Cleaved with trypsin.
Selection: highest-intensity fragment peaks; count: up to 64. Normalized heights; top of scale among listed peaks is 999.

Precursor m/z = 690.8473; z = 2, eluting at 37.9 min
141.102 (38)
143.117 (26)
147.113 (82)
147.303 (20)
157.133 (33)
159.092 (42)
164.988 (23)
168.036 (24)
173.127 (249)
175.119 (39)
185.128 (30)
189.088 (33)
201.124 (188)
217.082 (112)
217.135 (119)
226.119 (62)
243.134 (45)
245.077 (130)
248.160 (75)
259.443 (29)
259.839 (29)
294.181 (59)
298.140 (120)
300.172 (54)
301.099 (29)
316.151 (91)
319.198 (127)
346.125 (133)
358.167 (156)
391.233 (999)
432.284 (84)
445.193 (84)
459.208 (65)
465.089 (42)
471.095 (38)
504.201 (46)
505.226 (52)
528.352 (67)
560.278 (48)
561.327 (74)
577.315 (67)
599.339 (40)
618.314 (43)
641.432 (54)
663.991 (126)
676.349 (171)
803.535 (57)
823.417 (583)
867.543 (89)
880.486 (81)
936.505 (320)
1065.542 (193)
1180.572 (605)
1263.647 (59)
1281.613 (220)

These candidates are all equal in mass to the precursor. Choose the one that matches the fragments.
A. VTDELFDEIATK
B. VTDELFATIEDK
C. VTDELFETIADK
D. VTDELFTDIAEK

A, peptide VTDELFDEIATK. Matching b and y ions: 14 for A, 10 for B, 10 for C and 10 for D.

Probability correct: 0.99
Peak identities:
1180.572  y10+
823.417  y7+
936.505  y8+
173.127  a2+
1281.613  y11+
1065.542  y9+
201.124  b2+
676.349  y6+
346.125  internal TDE
245.077  internal DE
319.198  y3+
298.140  b3-H2O+
217.082  internal TD
316.151  b3+
432.284  y4+
445.193  b4+
147.113  y1+
248.160  y2+
561.327  y5+
459.208  internal TDEL
505.226  internal DELF
243.134  internal EL
189.088  internal TD-CO
157.133  internal IA-CO
185.128  internal IA